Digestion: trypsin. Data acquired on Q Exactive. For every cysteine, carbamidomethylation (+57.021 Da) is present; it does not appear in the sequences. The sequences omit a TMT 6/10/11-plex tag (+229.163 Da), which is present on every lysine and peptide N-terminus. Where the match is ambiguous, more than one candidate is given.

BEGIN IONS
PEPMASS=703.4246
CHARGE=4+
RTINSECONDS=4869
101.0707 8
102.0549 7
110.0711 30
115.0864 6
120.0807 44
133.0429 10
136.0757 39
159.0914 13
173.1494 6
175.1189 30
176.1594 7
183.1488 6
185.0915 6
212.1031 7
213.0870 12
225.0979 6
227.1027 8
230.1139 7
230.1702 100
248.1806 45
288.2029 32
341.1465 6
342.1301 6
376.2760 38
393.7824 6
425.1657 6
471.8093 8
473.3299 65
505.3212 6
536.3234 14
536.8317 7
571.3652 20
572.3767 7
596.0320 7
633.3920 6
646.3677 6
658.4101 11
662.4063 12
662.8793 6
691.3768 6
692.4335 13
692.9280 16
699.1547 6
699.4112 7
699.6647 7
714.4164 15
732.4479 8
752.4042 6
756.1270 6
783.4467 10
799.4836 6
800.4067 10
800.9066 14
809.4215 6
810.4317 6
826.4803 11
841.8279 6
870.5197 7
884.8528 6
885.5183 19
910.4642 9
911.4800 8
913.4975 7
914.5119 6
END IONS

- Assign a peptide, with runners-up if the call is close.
  QKVQELQDKLSPLAQELR
Probability: 0.99

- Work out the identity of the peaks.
  175.1189 = y(1); 288.2029 = y(2); 826.4803 = y(7); 913.4975 = y(8); 692.4335 = y(10)++; 870.5197 = y(13)++; 699.4112 = y(16)+++; 471.8093 = b(4)++; 536.3234 = b(5)++; 714.4164 = b(8)++; 633.3920 = b(10)+++; 662.4063 = b(11)+++; 732.4479 = b(13)+++; 756.1270 = b(14)+++; 841.8279 = b(16)+++; 699.1547 = parent-NH3++++; 101.0707 = Imm-Q; 102.0549 = Imm-E; 230.1702 = intact tag

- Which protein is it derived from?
  Apolipoprotein A-I (APOA1, P15497), residues 155 to 172.